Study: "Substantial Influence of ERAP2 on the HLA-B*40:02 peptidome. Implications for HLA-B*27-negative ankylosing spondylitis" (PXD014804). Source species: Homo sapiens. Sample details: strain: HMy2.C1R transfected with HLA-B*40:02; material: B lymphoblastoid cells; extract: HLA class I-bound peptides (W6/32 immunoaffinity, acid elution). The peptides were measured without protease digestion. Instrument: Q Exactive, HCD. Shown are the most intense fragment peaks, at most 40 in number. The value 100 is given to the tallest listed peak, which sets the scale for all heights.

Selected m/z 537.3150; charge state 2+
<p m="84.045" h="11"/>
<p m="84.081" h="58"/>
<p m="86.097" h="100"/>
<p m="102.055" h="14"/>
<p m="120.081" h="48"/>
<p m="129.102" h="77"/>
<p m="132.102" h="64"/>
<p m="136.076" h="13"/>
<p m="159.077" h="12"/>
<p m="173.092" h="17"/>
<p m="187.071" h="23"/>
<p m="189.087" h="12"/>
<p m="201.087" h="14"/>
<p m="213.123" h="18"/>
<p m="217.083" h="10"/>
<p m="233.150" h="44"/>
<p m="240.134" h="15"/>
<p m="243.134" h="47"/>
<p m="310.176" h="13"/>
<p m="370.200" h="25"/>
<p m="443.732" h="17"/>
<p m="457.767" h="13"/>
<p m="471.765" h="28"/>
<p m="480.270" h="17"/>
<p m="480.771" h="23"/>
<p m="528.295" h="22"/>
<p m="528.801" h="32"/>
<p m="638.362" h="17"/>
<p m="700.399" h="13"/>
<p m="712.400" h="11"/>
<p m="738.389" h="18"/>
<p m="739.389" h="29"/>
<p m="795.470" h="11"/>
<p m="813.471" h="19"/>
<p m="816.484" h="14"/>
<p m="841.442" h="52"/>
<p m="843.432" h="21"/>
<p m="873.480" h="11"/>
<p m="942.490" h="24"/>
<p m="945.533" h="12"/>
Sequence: KELSKNLEL
Reliability: toss-up
Lower-ranked matches: KELNSKLEL - toss-up
More than one peptide fits the precursor and some of the fragments.
Measured neutral mass: 1072.615 Da
Peak labels (best match):
<p m="84.045" h="11"/> [imm E-H2O]
<p m="84.081" h="58"/> [imm K-NH3]
<p m="86.097" h="100"/> [imm L/I]
<p m="102.055" h="14"/> [imm E]
<p m="120.081" h="48"/> [unknown]
<p m="129.102" h="77"/> [unknown]
<p m="132.102" h="64"/> [y1]
<p m="136.076" h="13"/> [unknown]
<p m="159.077" h="12"/> [unknown]
<p m="173.092" h="17"/> [unknown]
<p m="187.071" h="23"/> [unknown]
<p m="189.087" h="12"/> [unknown]
<p m="201.087" h="14"/> [unknown]
<p m="213.123" h="18"/> [unknown]
<p m="217.083" h="10"/> [unknown]
<p m="233.150" h="44"/> [unknown]
<p m="240.134" h="15"/> [b2-H2O]
<p m="243.134" h="47"/> [y2-H2O]
<p m="310.176" h="13"/> [unknown]
<p m="370.200" h="25"/> [unknown]
<p m="443.732" h="17"/> [unknown]
<p m="457.767" h="13"/> [unknown]
<p m="471.765" h="28"/> [b8²⁺]
<p m="480.270" h="17"/> [unknown]
<p m="480.771" h="23"/> [unknown]
<p m="528.295" h="22"/> [unknown]
<p m="528.801" h="32"/> [precursor-NH3²⁺]
<p m="638.362" h="17"/> [unknown]
<p m="700.399" h="13"/> [b6]
<p m="712.400" h="11"/> [unknown]
<p m="738.389" h="18"/> [unknown]
<p m="739.389" h="29"/> [unknown]
<p m="795.470" h="11"/> [b7-H2O]
<p m="813.471" h="19"/> [b7]
<p m="816.484" h="14"/> [y7]
<p m="841.442" h="52"/> [unknown]
<p m="843.432" h="21"/> [unknown]
<p m="873.480" h="11"/> [unknown]
<p m="942.490" h="24"/> [unknown]
<p m="945.533" h="12"/> [y8]